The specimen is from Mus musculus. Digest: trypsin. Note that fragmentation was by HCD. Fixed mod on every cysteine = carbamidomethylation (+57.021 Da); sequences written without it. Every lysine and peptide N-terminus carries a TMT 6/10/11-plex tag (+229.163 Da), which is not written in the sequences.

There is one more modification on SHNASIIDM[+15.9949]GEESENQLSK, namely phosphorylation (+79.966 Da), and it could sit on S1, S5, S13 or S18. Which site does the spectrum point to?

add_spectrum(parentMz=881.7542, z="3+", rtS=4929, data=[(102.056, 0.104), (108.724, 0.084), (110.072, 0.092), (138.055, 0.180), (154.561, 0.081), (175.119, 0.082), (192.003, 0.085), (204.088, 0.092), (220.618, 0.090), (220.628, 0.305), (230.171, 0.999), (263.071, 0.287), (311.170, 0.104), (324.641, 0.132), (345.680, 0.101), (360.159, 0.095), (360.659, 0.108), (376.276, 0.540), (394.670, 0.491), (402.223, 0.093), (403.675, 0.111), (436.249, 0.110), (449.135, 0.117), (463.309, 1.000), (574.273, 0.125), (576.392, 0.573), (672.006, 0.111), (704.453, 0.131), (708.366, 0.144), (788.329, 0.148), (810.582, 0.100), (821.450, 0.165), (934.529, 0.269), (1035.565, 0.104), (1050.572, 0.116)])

Putting the modification on S1 matches b3++ at 324.641 and b4++ at 360.159; putting it on S5 does not. Localization to S1 is in line with b3++ at 324.641, b5++ at 403.675 and b8++ at 574.273; localization to S13 is not. b3++ at 324.641, y2+ at 463.309 and y3+ at 576.392 can be explained by S1 but not by S18. So it is S1: S[+79.9663]HNASIIDM[+15.9949]GEESENQLSK.

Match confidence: 0.99
Identified fragments:
* 376.276 = y1+
* 463.309 = y2+
* 576.392 = y3+
* 704.453 = y4+
* 324.641 = b3++
* 360.159 = b4++
* 403.675 = b5++
* 574.273 = b8++
* 436.249 = b2-H3PO4+
* 311.170 = b4-H3PO4++
* 708.366 = b5-H3PO4+
* 788.329 = b5-H2O+
* 394.670 = b5-H2O++
* 821.450 = b6-H3PO4+
* 934.529 = b7-H3PO4+
* 263.071 = internal DM[+15.9949]
* 449.135 = internal DM[+15.9949]GE
* 102.056 = Imm-E
* 110.072 = Imm-H
* 230.171 = tag ion